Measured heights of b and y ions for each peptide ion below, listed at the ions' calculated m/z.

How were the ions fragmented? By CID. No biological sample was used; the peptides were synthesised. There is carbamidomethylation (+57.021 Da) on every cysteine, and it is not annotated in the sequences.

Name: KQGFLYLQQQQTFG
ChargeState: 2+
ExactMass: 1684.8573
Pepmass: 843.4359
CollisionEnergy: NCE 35
mz: [257.161,314.182,324.155,452.214,461.251,489.774,574.335,580.273,617.833,681.862,708.331,732.386,737.398,805.920,836.390,850.482,949.474,978.541,1106.599,1112.537,1225.621,1234.658,1362.716,1372.690,1429.711,1463.764,1557.770]
intensity: [5,2,5,9,11,1,54,14,5,22,22,52,91,100,1,49,47,66,44,37,13,41,33,2,8,4,1]
assignment: ["b2","b3","y3","y4","b4","b8++","b5","y5","b10++","b11++","y6","b12++","b6","b13++","y7","b7","y8","b8","b9","y9","y10","b10","b11","y11","y12","b12","y13"]

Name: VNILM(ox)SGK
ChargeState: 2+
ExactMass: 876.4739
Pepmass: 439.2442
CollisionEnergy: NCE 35
mz: [147.113,204.134,214.119,276.147,291.166,327.203,332.689,389.710,551.286,587.322,664.370,674.354,731.376,778.413]
intensity: [1,2,66,1,12,27,4,5,90,5,100,1,1,19]
assignment: ["y1","y2","b2","y5++","y3","b3","y6++","y7++","y5","b5","y6","b6","b7","y7"]

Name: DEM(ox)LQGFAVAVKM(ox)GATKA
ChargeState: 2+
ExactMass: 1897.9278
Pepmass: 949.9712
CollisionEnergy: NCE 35
mz: [319.198,390.235,392.112,447.256,496.284,505.196,594.292,605.337,633.255,653.329,690.276,697.877,722.387,754.419,755.357,821.455,827.936,837.345,841.400,892.458,892.492,905.447,908.382,991.560,1007.450,1062.598,1078.487,1177.556,1209.666,1266.688,1305.651,1394.746,1452.686,1507.830,1509.708,1580.745,1654.865,1681.792]
intensity: [3,2,15,7,1,9,12,2,16,2,8,6,37,6,6,23,14,15,6,100,100,25,17,23,15,33,12,21,10,35,2,9,4,2,1,4,1,2]
assignment: ["y3","y4","b3","y5","y10++","b4","y6","y12++","b5","b12++","b6","y14++","y7","y15++","b14++","y8","y16++","b7","b16++","y17++","y9","b17++","b8","y10","b9","y11","b10","b11","y12","y13","b12","y14","b13","y15","b14","b15","y16","b16"]

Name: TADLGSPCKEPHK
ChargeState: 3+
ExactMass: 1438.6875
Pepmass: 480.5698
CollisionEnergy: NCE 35
mz: [147.113,173.092,191.116,284.172,288.119,319.685,381.224,401.203,448.226,458.225,491.742,510.267,520.253,530.242,545.257,578.769,634.309,638.362,642.309,647.298,669.827,798.393,802.340,895.445,930.435,1059.478,1152.583]
intensity: [1,7,1,1,4,1,1,2,2,1,2,1,9,1,1,1,100,1,1,2,6,1,1,1,1,1,1]
assignment: ["y1","b2","y3++","y2","b3","y5++","y3","b4","y7++","b5","y8++","y4","y9++","b10++","b6","b11++","y11++","y5","b7","b12++","y12++","y6","b8","y7","b9","b10","y10"]

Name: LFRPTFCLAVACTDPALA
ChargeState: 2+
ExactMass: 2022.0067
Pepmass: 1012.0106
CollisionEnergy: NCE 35
mz: [371.229,417.261,486.256,514.314,587.304,603.329,615.361,718.862,747.334,762.430,769.386,818.371,826.900,875.426,910.945,917.440,922.460,955.469,967.487,988.477,1035.544,1101.561,1106.582,1205.650,1261.592,1276.687,1408.660,1436.718,1509.708,1537.765,1606.760,1652.792,1762.861,1820.882]
intensity: [15,5,4,1,4,1,2,3,12,7,3,38,10,5,33,23,9,15,100,11,13,2,21,67,4,32,2,9,1,12,7,38,1,1]
assignment: ["y4","b3","y5","b4","y6","b10++","b5","b12++","y7","b6","b13++","y8","b14++","b15++","b16++","y9","b7","y17++","b17++","y10","b8","y11","b9","b10","y12","b11","y13","b12","y14","b13","y15","b14","y16","b16"]